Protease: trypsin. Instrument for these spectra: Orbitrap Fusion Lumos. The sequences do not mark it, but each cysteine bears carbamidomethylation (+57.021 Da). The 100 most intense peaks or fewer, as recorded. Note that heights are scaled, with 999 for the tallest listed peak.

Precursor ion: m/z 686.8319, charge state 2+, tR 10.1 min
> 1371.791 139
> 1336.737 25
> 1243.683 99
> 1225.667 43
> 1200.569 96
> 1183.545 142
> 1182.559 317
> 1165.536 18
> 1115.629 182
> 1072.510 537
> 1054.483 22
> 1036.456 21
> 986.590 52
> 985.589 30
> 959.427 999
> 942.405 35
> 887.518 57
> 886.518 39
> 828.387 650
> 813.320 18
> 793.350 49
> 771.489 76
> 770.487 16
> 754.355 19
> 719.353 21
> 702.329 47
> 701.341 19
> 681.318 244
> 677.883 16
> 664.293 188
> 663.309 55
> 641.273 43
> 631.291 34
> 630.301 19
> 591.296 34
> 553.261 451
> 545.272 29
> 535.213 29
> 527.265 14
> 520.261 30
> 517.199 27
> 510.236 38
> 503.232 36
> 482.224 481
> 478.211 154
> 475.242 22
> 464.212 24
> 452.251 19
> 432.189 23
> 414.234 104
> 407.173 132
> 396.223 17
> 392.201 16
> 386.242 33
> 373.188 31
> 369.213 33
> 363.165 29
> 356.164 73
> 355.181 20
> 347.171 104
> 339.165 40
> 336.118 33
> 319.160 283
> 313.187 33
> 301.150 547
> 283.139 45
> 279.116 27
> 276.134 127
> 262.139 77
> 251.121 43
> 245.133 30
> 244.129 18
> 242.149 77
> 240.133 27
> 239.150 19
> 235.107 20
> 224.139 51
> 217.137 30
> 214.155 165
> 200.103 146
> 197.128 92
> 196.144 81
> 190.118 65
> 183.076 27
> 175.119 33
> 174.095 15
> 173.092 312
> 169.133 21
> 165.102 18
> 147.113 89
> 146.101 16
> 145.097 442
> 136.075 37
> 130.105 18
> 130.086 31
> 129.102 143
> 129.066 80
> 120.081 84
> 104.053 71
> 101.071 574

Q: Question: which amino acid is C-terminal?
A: It is lysine (K).

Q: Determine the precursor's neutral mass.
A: 1371.649 Da [(m/z − 1.00728) × 2].

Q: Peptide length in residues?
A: Its length is 12 residues.

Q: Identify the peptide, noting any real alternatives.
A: TAQIMFQAYGDK
Probability: 0.99
Not ruled out: none found

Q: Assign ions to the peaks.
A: imm. Q 101.071, imm. M 104.053, imm. F 120.081, y(1)-H2O 129.102, y(1)-NH3 130.086, y(1)-H2O+i 130.105, imm. Y 136.075, a(2) 145.097, a(2)+i 146.101, y(1) 147.113, b(2) 173.092, b(2)+i 174.095, int. AQ 200.103, int. QI-CO 214.155, int. IM-CO 217.137, int. AY 235.107, int. QI 242.149, y(2)-H2O 244.129, int. IM 245.133, int. MF-CO 251.121, y(2) 262.139, int. FQ 276.134, int. MF 279.116, b(3)-H2O 283.139, b(3) 301.150, int. AQI 313.187, y(3) 319.160, int. YGD 336.118, int. FQA 347.171, int. QAY 363.165, int. QIM 373.188, a(4) 386.242, int. IMF 392.201, b(4)-H2O 396.223, int. MFQ 407.173, b(4) 414.234, y(4)-H2O 464.212, int. MFQA 478.211, y(4) 482.224, int. FQAY 510.236, int. QIMF 520.261, b(5)-H2O 527.265, b(5) 545.272, y(5) 553.261, y(6)-H2O 663.309, y(6)-NH3 664.293, y(6) 681.318, y(7) 828.387, y(8)-NH3 942.405, y(8) 959.427, y(9) 1072.510, y(10)-H2O 1182.559, y(10)-NH3 1183.545, y(10) 1200.569

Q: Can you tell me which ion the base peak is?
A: The m/z 959.427 peak is y(8), meaning the last 8 residues (MFQAYGDK), charge 1+.

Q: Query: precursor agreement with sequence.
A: Calculated m/z: 686.8319; error: 0.0 ppm.

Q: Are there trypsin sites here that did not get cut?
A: No, none.